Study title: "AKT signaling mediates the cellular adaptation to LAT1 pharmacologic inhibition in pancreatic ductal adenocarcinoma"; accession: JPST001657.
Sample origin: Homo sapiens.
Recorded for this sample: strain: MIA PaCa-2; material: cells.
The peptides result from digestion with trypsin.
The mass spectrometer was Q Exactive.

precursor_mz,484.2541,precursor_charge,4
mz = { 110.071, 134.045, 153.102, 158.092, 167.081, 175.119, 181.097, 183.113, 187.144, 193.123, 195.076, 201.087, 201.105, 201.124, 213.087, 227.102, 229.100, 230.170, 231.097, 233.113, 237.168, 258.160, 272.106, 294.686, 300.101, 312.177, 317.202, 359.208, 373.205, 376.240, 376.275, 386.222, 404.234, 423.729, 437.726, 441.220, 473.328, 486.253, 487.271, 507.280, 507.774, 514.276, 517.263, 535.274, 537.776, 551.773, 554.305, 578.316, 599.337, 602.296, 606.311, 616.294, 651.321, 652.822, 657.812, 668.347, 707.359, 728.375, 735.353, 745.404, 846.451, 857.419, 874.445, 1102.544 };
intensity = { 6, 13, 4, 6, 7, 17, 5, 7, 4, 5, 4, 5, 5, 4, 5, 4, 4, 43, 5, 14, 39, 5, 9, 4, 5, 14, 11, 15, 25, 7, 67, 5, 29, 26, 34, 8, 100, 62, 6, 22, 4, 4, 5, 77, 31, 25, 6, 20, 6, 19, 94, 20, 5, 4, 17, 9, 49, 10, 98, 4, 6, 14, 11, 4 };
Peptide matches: {"[TMT6plex]-ERTEEPMETEPK[TMT6plex]": 0.99}
Chemical formula: C76[13C]8H138N18[15N]2O29S
Calculated mass: 1932.9868 Da
Protein: Chromodomain-helicase-DNA-binding protein 4 (CHD4, Q14839)
Location: 1625-1636
Species: Homo sapiens
Order not shown by the fragments: T3-E4, T9-E10
Peak labels: intact tag = 230.17; y2++ = 237.17; b2++ = 258.16; b1+ = 359.21; b4++ = 373.21; y1+ = 376.28; b5++ = 437.73; y2+ = 473.33; b6++ = 486.25; b7++ = 551.77; b3-NH3+ = 599.34; b8++ = 616.29; b9-H2O++ = 657.81; b4-NH3+ = 728.38; b4+ = 745.40; a5+ = 846.45; b5-NH3+ = 857.42; b5+ = 874.45; b7+ = 1102.54